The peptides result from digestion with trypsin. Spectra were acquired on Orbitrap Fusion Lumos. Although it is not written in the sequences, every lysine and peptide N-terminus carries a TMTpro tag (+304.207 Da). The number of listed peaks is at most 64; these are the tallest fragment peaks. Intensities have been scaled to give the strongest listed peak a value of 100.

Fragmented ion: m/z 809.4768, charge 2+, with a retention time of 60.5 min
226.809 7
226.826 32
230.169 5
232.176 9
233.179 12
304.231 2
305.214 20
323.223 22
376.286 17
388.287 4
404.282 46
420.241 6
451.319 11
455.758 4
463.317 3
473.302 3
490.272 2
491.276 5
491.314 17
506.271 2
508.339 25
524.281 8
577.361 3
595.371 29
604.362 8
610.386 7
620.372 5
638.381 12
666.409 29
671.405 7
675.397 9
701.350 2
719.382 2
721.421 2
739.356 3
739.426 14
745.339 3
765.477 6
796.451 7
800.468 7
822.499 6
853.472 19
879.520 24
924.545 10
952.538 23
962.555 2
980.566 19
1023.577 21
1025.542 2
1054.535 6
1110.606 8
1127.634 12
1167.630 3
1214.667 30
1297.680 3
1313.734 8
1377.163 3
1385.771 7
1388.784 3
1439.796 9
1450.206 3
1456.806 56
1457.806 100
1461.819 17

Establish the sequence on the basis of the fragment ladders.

The precursor m/z of 809.4768 at charge 2+ translates to a neutral mass of 1616.939 Da.

The y ions, taken from the C-terminus, build up from water plus a proton (19.018):
y1 451.319: +432.301 = K(+304.21)
y2 508.339: +57.020 = G
y3 595.371: +87.032 = S
y4 666.409: +71.038 = A
y5 765.477: +99.068 = V
y6 822.499: +57.022 = G
y7 879.520: +57.021 = G
y8 980.566: +101.046 = T
y9 1127.634: +147.068 = F
y10 1214.667: +87.033 = S
Gap between the last y ion and the whole peptide (MH+): 403.28 = V with the terminal +304.21

b fragments, read from the N-terminus, starting with one proton (1.007):
b1 404.282: +403.275 = V with the terminal +304.21
b2 491.314: +87.032 = S
b3 638.381: +147.067 = F
b4 739.426: +101.045 = T
b5 796.451: +57.025 = G
b6 853.472: +57.021 = G
b7 952.538: +99.066 = V
b8 1023.577: +71.039 = A
b9 1110.606: +87.029 = S
b10 1167.630: +57.024 = G
Interval from the last b ion to the full peptide (MH+ less H2O): 432.31 = K(+304.21)

Matched to VSFTGGVASGK, 1616.938 Da calc.

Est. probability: 99%
Marked peaks:
mz,ion
305.214,intact tag
376.286,a1
404.282,b1
451.319,y1
463.317,a2
473.302,b2-H2O
491.314,b2
508.339,y2
577.361,y3-H2O
595.371,y3
610.386,a3
620.372,b3-H2O
638.381,b3
666.409,y4
721.421,b4-H2O
739.426,b4
765.477,y5
796.451,b5
800.468,p-H2O++
822.499,y6
853.472,b6
879.520,y7
924.545,a7
952.538,b7
962.555,y8-H2O
980.566,y8
1023.577,b8
1110.606,b9
1127.634,y9
1167.630,b10
1214.667,y10